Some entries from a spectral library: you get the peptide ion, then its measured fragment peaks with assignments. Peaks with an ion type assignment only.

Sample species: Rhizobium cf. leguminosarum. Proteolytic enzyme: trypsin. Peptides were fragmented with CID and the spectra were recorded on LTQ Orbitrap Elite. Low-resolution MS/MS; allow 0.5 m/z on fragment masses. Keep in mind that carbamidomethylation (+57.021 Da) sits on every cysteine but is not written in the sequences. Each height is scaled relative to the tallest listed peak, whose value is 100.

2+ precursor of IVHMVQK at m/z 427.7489
147.0 : 3 <y1>
185.0 : 19 <a2>
213.0 : 10 <b2>
321.5 : 100 <y5^2>
350.1 : 12 <b3>
351.1 : 2 <b3 13C>
371.0 : 13 <y6^2>
374.1 : 4 <y3>
481.2 : 3 <b4>
505.2 : 13 <y4>
506.1 : 3 <y4 13C>
580.3 : 3 <b5>
624.3 : 2 <y5-H2O>
642.2 : 61 <y5>
643.2 : 17 <y5 13C>
708.3 : 10 <b6>
709.4 : 3 <b6 13C>
741.3 : 3 <y6>
Assignment confidence: 0.99

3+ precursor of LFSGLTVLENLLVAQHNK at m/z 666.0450
518.3 : 3 <b5>
573.4 : 26 <y16-H2O^3>
739.8 : 28 <y13^2>
796.5 : 5 <y14^2>
824.9 : 12 <y15^2>
868.5 : 100 <y16^2 or b16^2>
942.0 : 10 <y17^2>
Assignment confidence: 0.99

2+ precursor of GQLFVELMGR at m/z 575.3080
185.8 : 20 <b2>
231.9 : 16 <y2>
298.9 : 29 <b3>
362.9 : 25 <y3>
418.0 : 10 <a4>
429.0 : 7 <b4-NH3>
446.0 : 25 <b4>
476.0 : 35 <y4>
482.6 : 14 <y8^2>
517.1 : 6 <a5>
528.1 : 6 <b5-NH3>
545.1 : 22 <b5>
566.1 : 25 <precursor-H2O^2>
605.1 : 55 <y5>
605.9 : 5 <y5 13C>
656.0 : 5 <b6-H2O>
674.2 : 24 <b6>
704.2 : 69 <y6>
705.1 : 8 <y6 13C>
770.3 : 6 <b7-NH3>
787.2 : 24 <b7>
851.3 : 100 <y7>
852.2 : 10 <y7 13C>
918.2 : 35 <b8>
919.3 : 10 <b8 13C>
964.4 : 63 <y8>
965.4 : 6 <y8 13C>
Assignment confidence: 0.99

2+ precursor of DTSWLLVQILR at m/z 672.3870
287.9 : 32 <y2>
401.0 : 33 <y3>
472.0 : 19 <b4-H2O>
512.1 : 10 <y4-NH3>
520.7 : 10 <y8^2>
529.2 : 94 <y4>
603.1 : 57 <b5>
628.2 : 100 <y5>
629.2 : 11 <y5 13C>
663.3 : 16 <precursor-H2O^2>
698.2 : 19 <b6-H2O>
716.2 : 38 <b6>
741.3 : 98 <y6>
742.4 : 15 <y6 13C>
797.2 : 21 <b7-H2O>
815.3 : 54 <b7>
816.3 : 13 <b7 13C>
854.4 : 49 <y7>
943.4 : 27 <b8>
944.3 : 11 <b8 13C>
1040.6 : 10 <y8>
1056.4 : 56 <b9>
1057.4 : 25 <b9 13C>
1169.5 : 72 <b10>
1170.5 : 24 <b10 13C>
Assignment confidence: 0.99